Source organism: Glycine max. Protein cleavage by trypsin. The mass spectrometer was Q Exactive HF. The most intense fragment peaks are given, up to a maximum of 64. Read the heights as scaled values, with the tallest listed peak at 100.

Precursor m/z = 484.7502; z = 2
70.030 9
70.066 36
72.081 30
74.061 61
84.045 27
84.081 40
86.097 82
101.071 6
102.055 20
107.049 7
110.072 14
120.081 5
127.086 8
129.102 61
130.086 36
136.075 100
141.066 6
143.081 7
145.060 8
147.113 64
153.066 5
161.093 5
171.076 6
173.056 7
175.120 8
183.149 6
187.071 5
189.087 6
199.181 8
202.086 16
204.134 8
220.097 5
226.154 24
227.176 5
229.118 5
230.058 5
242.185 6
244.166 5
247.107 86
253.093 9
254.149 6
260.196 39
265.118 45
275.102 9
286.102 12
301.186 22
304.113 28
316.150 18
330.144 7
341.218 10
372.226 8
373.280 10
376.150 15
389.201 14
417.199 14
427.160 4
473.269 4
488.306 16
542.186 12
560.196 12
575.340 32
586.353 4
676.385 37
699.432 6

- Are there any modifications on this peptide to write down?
  No.

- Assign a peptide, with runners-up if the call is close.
  EYTSDIIK (0.99)

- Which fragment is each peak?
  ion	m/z
y1 +K	147.113
y2 +I	260.196
y3 +I	373.280
y4 +D	488.306
y5 +S	575.340
y6 +T	676.385
y1-H2O	129.102
y1-NH3	130.086
y2-H2O	242.185
b2-H2O	275.102
b3-H2O	376.150
a1	102.055
a2	265.118
int. TS-CO	161.093
int. TS-H2O	171.076
int. TS	189.087
int. II-CO	199.181
int. II	227.176
int. DI	229.118
int. TSD-H2O	286.102
int. TSD	304.113
int. SDI	316.150
int. TSDI	417.199
immonium T	74.061
immonium E-H2O	84.045
immonium K-NH3	84.081
immonium L/I	86.097
immonium Y	136.075

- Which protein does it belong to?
  4-hydroxy-3-methylbut-2-enyl diphosphate reductase (LOC100805941, I1LJH2), residues 86 to 93; it is shared, with other genes numbering 2.